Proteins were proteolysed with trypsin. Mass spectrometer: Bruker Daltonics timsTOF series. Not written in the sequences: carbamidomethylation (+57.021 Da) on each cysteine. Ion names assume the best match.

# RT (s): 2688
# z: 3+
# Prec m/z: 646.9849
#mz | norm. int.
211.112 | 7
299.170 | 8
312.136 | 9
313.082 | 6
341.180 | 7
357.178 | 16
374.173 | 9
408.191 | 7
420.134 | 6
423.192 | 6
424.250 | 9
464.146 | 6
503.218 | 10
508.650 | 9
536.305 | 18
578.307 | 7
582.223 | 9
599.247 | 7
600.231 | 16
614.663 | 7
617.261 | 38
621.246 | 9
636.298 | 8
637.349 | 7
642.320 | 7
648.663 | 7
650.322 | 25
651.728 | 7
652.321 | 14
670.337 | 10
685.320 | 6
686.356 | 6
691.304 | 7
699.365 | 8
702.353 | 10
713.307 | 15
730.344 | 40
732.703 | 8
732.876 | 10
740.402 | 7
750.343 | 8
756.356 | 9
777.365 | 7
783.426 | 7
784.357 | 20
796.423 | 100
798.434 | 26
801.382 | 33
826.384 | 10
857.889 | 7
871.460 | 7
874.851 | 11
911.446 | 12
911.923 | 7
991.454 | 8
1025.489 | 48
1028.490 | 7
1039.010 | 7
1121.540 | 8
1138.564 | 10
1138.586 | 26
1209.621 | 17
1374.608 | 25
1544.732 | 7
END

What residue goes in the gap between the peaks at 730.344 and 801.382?
gap=71.038; residue=alanine (A); residue mass=71.037

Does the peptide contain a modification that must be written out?
No modifications to list.

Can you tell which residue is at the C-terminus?
Lysine [K].

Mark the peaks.
536.305 is y4; 699.365 is y5; 796.423 is y6; 911.446 is y7; 1025.489 is y8; 1138.586 is y9; 1209.621 is y10; 374.173 is b3; 503.218 is b4; 617.261 is b5; 730.344 is b6; 801.382 is b7; 1028.490 is b9; 341.180 is y5-18^2+; 1121.540 is y9-17; 599.247 is b5-18; 600.231 is b5-17; 713.307 is b6-17; 784.357 is b7-17; 702.353 is a6; 299.170 is internal NIA; 357.178 is internal LEN; 408.191 is internal PYF; 650.322 is internal PYFIE

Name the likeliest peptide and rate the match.
1. MELENIALNDPYFIEK (confident, 99%)

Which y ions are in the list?
y4, y5, y6, y7, y8, y9 and y10.

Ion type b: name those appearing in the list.
b3, b4, b5, b6, b7 and b9.